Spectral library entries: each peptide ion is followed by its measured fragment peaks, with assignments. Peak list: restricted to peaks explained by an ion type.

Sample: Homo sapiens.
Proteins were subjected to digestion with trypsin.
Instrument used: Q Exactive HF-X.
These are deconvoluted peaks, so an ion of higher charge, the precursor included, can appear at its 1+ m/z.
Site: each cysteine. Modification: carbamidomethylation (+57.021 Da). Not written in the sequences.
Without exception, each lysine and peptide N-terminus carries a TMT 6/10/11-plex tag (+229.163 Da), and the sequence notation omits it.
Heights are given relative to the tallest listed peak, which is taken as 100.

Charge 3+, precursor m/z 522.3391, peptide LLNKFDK
120.081|6 immonium F
230.170|100 whole tag
315.259|15 a1
343.254|26 b1
376.275|63 y1
456.338|10 b2
491.302|9 y2
570.381|4 b3
638.372|12 y3
1109.671|15 y5
1189.734|31 b6
1222.755|23 y6
Estimated probability: 99%

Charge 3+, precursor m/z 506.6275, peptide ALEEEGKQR
101.071|2 immonium Q
102.055|5 immonium E
112.087|4 immonium R-NH3
158.092|4 y1-NH3
175.119|18 y1
230.170|24 whole tag
273.212|2 a1
301.207|7 b1
303.177|2 y2
414.290|6 b2
515.339|2 a3
543.334|11 b3
644.383|2 a4
672.378|7 b4
717.456|13 y4
801.419|3 b5
846.500|9 y5
975.542|8 y6
1104.584|3 y7
1187.704|3 a7
1215.697|7 b7
1217.667|5 y8
1517.869|100 parent
Estimated probability: 99%